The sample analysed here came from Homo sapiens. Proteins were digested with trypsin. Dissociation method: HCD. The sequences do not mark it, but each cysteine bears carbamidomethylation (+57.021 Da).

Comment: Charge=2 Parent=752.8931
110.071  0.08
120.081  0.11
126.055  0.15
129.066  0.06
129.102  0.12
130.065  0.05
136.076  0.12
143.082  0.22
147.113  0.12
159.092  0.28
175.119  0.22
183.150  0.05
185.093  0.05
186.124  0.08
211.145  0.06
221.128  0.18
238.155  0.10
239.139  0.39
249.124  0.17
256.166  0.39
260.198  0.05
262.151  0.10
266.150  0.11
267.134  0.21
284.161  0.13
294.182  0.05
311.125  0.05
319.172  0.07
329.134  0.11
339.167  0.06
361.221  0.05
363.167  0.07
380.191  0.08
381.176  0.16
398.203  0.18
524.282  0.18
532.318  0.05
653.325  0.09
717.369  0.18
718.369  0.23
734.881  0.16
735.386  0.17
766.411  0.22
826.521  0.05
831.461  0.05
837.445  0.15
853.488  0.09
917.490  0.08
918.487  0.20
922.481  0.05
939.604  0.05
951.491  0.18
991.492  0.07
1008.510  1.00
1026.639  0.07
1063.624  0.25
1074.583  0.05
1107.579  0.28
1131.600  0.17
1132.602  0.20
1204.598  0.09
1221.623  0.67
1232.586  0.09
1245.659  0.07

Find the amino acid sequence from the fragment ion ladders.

Precursor record: m/z 752.8931 | charge 2+ | neutral mass 1503.772 Da.

y series, C-terminal residue first, counted from water plus a proton (19.018):
y1 175.119: +156.101 = R
y2 262.151: +87.032 = S
y3 361.221: +99.070 = V
y4 524.282: +163.061 = Y
y5 653.325: +129.043 = E
y6 766.411: +113.086 = L/I
y7 837.445: +71.034 = A
y8 951.491: +114.046 = N
y9 1008.510: +57.019 = G
y10 1107.579: +99.069 = V
y11 1221.623: +114.044 = N
Step from the last y ion to MH+: 283.16 = an unassigned stretch

The b series is read from the N-terminus and starts from a proton (1.007):
b? 284.161: +283.154 = an unassigned stretch
b? 398.203: +114.042 = N

These steps get as far as [gap 283.154]NVGNALEYVSR, leaving the gaps open. Each L may be isoleucine.

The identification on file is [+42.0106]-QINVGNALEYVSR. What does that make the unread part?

283.154 Da is [+42.0106]-QI, whose residues add up to 283.153.
Total: 1503.768 Da calculated, 1503.772 Da from the precursor.

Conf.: very strong, 99%
Explained peaks: 136.076 -> imm Y, 143.082 -> a1, 175.119 -> y1, 256.166 -> a2, 262.151 -> y2, 266.150 -> b2-H2O, 267.134 -> b2-NH3, 284.161 -> b2, 361.221 -> y3, 380.191 -> b3-H2O, 381.176 -> b3-NH3, 398.203 -> b3, 524.282 -> y4, 653.325 -> y5, 766.411 -> y6, 837.445 -> y7, 951.491 -> y8, 991.492 -> y9-NH3, 1008.510 -> y9, 1107.579 -> y10, 1204.598 -> y11-NH3, 1221.623 -> y11